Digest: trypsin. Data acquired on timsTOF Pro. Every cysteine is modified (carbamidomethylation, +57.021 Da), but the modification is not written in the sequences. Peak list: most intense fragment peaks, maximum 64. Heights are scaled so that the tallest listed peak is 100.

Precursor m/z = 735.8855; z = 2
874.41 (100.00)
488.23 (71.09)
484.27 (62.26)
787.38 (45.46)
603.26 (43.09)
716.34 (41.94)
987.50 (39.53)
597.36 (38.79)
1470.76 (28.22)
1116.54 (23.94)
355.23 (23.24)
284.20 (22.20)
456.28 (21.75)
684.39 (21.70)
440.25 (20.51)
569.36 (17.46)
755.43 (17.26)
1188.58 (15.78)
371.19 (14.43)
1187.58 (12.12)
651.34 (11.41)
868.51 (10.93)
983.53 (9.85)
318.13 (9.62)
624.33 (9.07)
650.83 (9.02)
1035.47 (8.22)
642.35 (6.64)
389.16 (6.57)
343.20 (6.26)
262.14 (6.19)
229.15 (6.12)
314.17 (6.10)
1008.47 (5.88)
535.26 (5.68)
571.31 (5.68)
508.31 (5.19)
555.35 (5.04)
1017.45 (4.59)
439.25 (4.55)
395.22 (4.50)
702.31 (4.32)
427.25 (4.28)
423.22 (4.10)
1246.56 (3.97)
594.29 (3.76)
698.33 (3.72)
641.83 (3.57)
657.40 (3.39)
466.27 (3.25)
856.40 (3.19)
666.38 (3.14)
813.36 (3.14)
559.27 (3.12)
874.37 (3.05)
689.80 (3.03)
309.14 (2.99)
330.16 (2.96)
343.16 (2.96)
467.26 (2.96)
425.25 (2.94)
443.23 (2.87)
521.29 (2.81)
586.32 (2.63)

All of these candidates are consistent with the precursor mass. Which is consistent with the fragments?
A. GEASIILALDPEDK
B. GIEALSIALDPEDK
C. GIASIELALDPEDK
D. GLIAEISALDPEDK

D fits best. In terms of matched b and y ions, the counts are 10 for A, 15 for B, 11 for C and 18 for D.

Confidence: very strong, 99%
Fragment assignments: y2 (262.14) | b3 (284.20) | internal IAE (314.17) | internal EIS (330.16) | b4 (355.23) | a5 (456.28) | b5-H2O (466.27) | b5 (484.27) | y4 (488.23) | a6 (569.36) | y11 2+ (594.29) | b6 (597.36) | y5 (603.26) | y12-H2O 2+ (641.83) | y12 2+ (650.83) | y12 2+ isotope (651.34) | b7-H2O (666.38) | b7 (684.39) | y6-H2O (698.33) | y6 (716.34) | b8 (755.43) | y7 (787.38) | y8-H2O (856.40) | b9 (868.51) | y8 (874.41) | b10 (983.53) | y9 (987.50) | y10 (1116.54) | p (1470.76)